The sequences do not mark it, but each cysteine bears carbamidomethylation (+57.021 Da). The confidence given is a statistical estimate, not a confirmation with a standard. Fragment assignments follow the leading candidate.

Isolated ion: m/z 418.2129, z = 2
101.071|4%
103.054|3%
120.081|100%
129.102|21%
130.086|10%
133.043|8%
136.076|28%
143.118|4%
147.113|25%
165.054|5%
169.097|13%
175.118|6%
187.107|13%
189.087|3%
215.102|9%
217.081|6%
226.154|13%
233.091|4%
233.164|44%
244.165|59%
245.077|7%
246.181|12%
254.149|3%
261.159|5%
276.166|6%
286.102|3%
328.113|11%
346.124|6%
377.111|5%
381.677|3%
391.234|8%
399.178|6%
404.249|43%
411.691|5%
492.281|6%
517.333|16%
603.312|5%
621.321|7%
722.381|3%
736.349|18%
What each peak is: 147.113 -> y1, 244.165 -> y2, 391.234 -> y3, 492.281 -> y4, 621.321 -> y5, 736.349 -> y6, 215.102 -> b2, 129.102 -> y1-H2O, 130.086 -> y1-NH3, 226.154 -> y2-H2O, 603.312 -> y5-H2O, 187.107 -> a2, 217.081 -> internal DE-CO, 245.077 -> internal DE, 328.113 -> internal DET-H2O, 346.124 -> internal DET, 120.081 -> immonium F
Peptide call: VDETFPK
Assignment confidence: very high
Runners-up: none close
Mods: none
Monoisotopic mass: 834.4123 Da
Precursor error: -1.3 ppm
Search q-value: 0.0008
Observed mass: 834.411 Da

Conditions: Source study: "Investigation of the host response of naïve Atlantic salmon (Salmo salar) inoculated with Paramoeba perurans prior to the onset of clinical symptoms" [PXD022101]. The sample material stems from Salmo salar. The sample: material: blood serum. The digesting enzyme was trypsin. Tandem mass spectra were obtained on Q Exactive by means of HCD fragmentation.